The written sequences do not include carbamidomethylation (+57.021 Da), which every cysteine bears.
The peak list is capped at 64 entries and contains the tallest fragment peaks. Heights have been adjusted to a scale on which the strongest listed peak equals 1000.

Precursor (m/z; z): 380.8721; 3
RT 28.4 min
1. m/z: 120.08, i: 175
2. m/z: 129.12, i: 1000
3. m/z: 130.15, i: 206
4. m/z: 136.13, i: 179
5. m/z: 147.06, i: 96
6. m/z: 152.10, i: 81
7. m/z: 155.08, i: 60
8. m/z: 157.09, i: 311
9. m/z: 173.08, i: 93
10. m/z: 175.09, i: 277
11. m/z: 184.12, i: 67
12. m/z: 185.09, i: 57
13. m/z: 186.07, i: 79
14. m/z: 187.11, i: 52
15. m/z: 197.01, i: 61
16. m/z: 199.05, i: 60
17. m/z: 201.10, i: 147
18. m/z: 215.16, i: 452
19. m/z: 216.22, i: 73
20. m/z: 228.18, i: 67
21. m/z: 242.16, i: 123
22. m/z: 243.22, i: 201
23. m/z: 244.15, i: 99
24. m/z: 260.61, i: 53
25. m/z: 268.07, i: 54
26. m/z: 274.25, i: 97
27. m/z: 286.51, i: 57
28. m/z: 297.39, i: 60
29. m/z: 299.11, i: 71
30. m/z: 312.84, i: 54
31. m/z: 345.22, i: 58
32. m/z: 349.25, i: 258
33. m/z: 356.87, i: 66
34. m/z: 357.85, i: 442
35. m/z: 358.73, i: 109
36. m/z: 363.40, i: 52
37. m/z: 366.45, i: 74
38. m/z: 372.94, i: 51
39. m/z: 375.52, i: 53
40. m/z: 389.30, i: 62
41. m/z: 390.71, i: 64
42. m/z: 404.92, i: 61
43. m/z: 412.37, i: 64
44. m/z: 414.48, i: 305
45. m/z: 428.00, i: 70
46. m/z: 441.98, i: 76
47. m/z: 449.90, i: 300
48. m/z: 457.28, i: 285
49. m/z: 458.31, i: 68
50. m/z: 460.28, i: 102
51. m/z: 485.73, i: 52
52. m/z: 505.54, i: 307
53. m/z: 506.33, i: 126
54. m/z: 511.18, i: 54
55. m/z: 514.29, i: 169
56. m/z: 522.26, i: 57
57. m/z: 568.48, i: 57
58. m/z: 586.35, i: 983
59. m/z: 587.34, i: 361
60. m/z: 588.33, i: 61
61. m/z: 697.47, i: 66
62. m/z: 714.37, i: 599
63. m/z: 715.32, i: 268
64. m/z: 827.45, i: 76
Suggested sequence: QALIAPGDAER
Conf.: 65%
Lower-ranked matches: LEGQGDVPTPK, 5%
More than one sequence is compatible with the scan.
Observed mass: 1139.594 Da
Marked peaks (first sequence):
157.09  y1-H2O or b3^2
175.09  y1
274.25  y5^2
349.25  y7-H2O^2
357.85  y7^2
414.48  y8^2

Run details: The biological material was derived from Homo sapiens. The sample: material: neuron-derived exosomes from blood plasma; extract: L1CAM immunocapture, S-trap tryptic digest. Proteins were digested with trypsin. Mass spectrometer: Orbitrap Fusion. Fragmentation method: HCD. The fragment scans are low resolution (about ±0.5 m/z).